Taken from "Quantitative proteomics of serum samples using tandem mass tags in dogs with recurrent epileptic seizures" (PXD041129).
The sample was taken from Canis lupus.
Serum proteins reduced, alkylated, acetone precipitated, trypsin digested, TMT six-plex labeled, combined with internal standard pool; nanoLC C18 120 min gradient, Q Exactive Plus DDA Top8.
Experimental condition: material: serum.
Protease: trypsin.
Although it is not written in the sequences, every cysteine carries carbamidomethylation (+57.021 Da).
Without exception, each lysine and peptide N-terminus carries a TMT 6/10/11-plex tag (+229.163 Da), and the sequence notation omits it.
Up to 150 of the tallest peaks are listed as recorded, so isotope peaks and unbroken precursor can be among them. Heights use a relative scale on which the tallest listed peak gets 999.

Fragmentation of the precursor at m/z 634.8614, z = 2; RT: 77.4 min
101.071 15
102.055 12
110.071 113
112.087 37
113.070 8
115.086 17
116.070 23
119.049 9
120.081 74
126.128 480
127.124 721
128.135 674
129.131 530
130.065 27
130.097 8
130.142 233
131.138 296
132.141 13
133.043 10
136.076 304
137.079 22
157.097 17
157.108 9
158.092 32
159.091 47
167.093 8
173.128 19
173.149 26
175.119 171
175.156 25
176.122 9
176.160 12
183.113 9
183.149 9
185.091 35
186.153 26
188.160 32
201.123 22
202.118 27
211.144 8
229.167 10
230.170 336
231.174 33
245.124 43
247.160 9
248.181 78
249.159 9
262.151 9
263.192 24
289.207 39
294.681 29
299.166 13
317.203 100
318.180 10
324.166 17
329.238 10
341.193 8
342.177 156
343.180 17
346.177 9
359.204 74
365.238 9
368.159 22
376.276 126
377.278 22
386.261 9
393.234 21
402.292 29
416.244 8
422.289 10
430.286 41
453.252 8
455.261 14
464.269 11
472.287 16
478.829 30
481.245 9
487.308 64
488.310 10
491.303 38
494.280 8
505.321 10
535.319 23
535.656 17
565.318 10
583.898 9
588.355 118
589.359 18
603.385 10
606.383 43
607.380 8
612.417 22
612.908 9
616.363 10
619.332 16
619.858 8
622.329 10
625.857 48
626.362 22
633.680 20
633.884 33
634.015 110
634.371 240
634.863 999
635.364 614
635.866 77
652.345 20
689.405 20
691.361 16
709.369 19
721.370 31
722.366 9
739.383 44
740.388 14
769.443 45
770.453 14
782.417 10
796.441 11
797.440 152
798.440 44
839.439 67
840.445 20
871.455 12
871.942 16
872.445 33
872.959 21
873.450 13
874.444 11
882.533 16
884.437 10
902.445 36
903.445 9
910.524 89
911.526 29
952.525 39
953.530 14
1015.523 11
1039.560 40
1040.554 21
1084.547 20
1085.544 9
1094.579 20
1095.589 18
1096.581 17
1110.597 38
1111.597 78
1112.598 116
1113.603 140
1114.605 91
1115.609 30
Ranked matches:
  SIGFYLPSR (prob. 0.99)
Mods: only the fixed ones
Elemental formula: C57[13C]4H94N13[15N]O15
Calculated mass: 1267.7128 Da
Share of listed intensity explained: 71%
Backbone bonds with an ion: 8 of 8
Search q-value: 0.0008
Observed mass: 1267.708 Da
Order not shown by the fragments: none
Peak annotations:
634.863	precursor^2
127.124	reporter
128.135	reporter
635.364	precursor^2 iso1
129.131	reporter
126.128	reporter
230.170	whole tag
136.076	imm(Y)
131.138	reporter
130.142	reporter
175.119	y1
342.177	y3-NH3
797.440	b5
317.203	b1
910.524	b6
635.866	precursor^2 iso2
120.081	imm(F)
359.204	y3
839.439	y7
487.308	b3
625.857	precursor-H2O^2
769.443	a5
798.440	b5 iso1
245.124	y2-NH3
430.286	b2
952.525	y8
289.207	a1
112.087	imm(R-NH3)
231.174	whole tag iso1
158.092	y1-NH3
402.292	a2
911.526	b6 iso1
626.362	precursor-H2O^2 iso1
137.079	imm(Y) iso1
368.159	int GFY
840.445	y7 iso1
343.180	y3-NH3 iso1
472.287	y4
882.533	a6
953.530	y8 iso1
455.261	y4-NH3
770.453	a5 iso1
132.141	reporter iso1
488.310	b3 iso1
318.180	y5^2
616.363	b4-H2O
782.417	y6
176.122	y1 iso1
157.108	y1-H2O
262.151	y2
481.245	int IGFY
341.193	y3-H2O